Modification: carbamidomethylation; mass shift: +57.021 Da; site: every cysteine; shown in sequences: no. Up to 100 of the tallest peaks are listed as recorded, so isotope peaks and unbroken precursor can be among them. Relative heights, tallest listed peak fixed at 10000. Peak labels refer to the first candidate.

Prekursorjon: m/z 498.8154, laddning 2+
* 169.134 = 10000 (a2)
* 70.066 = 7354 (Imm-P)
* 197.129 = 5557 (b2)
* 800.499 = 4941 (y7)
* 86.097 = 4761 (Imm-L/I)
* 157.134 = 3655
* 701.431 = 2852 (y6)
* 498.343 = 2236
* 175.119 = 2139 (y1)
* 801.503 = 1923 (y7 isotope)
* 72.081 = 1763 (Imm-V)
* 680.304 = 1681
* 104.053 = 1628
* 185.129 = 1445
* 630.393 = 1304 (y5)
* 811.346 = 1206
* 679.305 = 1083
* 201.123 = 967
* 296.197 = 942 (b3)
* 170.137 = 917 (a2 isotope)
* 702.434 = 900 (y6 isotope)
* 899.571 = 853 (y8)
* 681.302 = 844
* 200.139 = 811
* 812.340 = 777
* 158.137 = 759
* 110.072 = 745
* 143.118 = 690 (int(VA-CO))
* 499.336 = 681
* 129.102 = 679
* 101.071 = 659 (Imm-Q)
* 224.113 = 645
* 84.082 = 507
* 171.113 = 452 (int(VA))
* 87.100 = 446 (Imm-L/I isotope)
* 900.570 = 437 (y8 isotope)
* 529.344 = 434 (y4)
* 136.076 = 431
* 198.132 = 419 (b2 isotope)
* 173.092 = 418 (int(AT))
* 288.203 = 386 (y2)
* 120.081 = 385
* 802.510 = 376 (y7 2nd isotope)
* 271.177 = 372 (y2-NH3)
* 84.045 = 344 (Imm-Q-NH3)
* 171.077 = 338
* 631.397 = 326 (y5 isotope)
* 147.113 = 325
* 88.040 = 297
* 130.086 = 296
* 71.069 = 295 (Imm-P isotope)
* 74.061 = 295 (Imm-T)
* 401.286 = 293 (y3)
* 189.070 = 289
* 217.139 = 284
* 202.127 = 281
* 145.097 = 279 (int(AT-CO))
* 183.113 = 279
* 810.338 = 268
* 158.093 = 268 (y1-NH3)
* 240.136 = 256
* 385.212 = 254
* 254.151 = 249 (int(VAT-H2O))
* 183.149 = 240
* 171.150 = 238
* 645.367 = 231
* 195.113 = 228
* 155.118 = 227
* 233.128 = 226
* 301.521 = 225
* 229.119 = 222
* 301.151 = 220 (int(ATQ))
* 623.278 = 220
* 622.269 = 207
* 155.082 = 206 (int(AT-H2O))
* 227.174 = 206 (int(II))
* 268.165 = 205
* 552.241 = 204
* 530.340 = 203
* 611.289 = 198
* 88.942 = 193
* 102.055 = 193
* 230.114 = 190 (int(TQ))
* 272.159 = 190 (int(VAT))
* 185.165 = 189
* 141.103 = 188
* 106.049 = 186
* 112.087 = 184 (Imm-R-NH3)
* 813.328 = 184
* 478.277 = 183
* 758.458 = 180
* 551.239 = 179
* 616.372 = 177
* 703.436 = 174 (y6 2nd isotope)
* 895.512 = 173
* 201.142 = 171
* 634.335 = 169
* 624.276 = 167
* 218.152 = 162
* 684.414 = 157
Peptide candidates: {"PVVATQIIR": "99%"}
PTMs: none | Precursor error: +3.5 ppm | Cleavages seen: 8 of 8 | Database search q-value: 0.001 | Protein's organism: Streptomyces peucetius | Neutral mass: 995.616 Da | Cleavage: one end was not made by the enzyme

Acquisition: Sample: Streptomyces peucetius subsp. caesius. Enzyme: trypsin. The mass spectrometer used was Q Exactive HF, with HCD as the fragmentation method.